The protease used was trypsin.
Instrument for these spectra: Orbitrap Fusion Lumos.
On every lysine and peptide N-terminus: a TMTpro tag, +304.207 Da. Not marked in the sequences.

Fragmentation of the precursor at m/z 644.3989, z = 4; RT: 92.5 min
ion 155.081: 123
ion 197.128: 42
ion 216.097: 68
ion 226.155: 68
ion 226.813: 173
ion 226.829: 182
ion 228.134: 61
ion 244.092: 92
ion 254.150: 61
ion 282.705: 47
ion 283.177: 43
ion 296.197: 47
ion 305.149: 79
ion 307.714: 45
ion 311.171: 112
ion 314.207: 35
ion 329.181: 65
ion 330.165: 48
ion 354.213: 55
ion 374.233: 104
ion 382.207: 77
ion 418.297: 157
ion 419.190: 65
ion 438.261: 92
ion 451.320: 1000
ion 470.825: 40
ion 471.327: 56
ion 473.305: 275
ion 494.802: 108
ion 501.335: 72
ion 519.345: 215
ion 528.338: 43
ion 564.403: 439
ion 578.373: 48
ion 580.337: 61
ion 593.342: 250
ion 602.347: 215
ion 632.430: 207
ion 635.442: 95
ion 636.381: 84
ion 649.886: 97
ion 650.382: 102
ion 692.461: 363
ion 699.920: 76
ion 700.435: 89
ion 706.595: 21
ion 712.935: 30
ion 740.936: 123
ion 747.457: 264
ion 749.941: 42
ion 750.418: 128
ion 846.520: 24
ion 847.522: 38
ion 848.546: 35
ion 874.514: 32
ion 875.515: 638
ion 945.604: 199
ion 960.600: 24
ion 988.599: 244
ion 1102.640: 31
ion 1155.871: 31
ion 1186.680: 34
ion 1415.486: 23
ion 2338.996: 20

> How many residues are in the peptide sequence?
It contains 19 residues.

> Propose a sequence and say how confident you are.
LTLDQINTLVTLPGVGALK (very strong)

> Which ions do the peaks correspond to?
451.320 y1, 564.403 y2, 282.705 y2(2+), 635.442 y3, 692.461 y4, 848.546 y6, 945.604 y7, 473.305 y7(2+), 418.297 b1, 519.345 b2, 632.430 b3, 747.457 b4, 875.515 b5, 988.599 b6, 1102.640 b7, 501.335 b2-H2O, 847.522 a5, 960.600 a6, 155.081 internal-PG, 216.097 internal-NT, 228.134 internal-IN, 244.092 internal-DQ, 254.150 internal-PGV, 296.197 internal-TLV-H2O, 311.171 internal-PGVG, 314.207 internal-TLV, 329.181 internal-INT, 330.165 internal-TLD, 382.207 internal-PGVGA